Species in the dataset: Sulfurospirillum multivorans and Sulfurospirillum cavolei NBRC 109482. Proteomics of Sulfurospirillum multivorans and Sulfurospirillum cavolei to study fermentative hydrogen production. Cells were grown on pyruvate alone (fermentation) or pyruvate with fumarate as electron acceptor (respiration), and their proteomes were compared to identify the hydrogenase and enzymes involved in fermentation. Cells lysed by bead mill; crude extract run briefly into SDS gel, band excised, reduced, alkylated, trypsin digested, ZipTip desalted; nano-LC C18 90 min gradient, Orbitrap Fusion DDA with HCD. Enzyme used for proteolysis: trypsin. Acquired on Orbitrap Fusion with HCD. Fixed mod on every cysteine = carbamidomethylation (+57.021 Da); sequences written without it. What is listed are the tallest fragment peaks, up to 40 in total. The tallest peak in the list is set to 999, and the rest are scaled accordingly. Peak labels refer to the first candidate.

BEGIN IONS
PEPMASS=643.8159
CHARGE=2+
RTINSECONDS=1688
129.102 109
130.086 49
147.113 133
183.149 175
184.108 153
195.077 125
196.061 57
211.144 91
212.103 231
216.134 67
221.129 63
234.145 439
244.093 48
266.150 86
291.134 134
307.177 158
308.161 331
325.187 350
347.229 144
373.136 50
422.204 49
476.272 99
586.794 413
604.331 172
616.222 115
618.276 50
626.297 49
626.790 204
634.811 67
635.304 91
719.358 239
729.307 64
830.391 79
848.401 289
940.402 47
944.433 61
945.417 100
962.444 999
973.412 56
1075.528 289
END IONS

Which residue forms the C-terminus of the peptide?
Lysine (K).

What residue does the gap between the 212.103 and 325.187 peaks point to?
A residue mass of 113.084, that of leucine or isoleucine (L/I), matches the observed gap of 113.084.

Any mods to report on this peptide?
No modification to report.

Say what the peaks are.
{"129.102": "y1-H2O", "130.086": "y1-NH3", "147.113": "y1", "183.149": "internal PL-CO", "184.108": "a2", "195.077": "b2-NH3", "211.144": "internal PL", "212.103": "b2", "216.134": "y2-H2O", "234.145": "y2", "244.093": "internal NE", "307.177": "b3-H2O", "308.161": "b3-NH3", "325.187": "b3", "347.229": "y3", "373.136": "internal EDQ", "422.204": "b4-NH3", "476.272": "y4", "586.794": "y10++", "604.331": "y5", "634.811": "prec-H2O++", "635.304": "prec-NH3++", "719.358": "y6", "830.391": "y7-H2O", "848.401": "y7", "940.402": "b8", "944.433": "y8-H2O", "945.417": "y8-NH3", "962.444": "y8", "1075.528": "y9"}

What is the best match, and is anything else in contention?
NPLNEDQEISK
Est. probability: 99%

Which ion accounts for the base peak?
m/z 962.444 is due to y8, that is, the last 8 residues (NEDQEISK), charge 1+.